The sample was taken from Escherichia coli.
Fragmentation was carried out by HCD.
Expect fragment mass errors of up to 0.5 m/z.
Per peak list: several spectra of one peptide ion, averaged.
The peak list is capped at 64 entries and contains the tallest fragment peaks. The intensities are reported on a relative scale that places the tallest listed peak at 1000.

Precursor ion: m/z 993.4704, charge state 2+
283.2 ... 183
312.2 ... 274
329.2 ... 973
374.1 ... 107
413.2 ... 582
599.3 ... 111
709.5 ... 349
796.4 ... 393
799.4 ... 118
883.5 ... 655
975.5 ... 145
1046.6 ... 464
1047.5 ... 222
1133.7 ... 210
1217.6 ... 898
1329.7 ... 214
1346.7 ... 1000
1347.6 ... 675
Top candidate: GEGIPWEGNYSSWL[Label:13C(6)]EQK (confidence 90%)
PTMs: a heavy SILAC label on L14
Bonds covered: 6 of 16
Source protein: Energy-dependent translational throttle protein EttA (ettA, P0A9W3)
Position in protein: 235-251
Taxon: Escherichia coli
Stretches of unproven order: G1-W6, G8-N9, W13-K17
Peaks accounted for:
mz,ion
1346.7,y11
329.2,a4
1217.6,y10
1347.6,y11 iso1
883.5,y7
1046.6,y8
796.4,y6
709.5,y5
1047.5,y8 iso1
1329.7,y11-NH3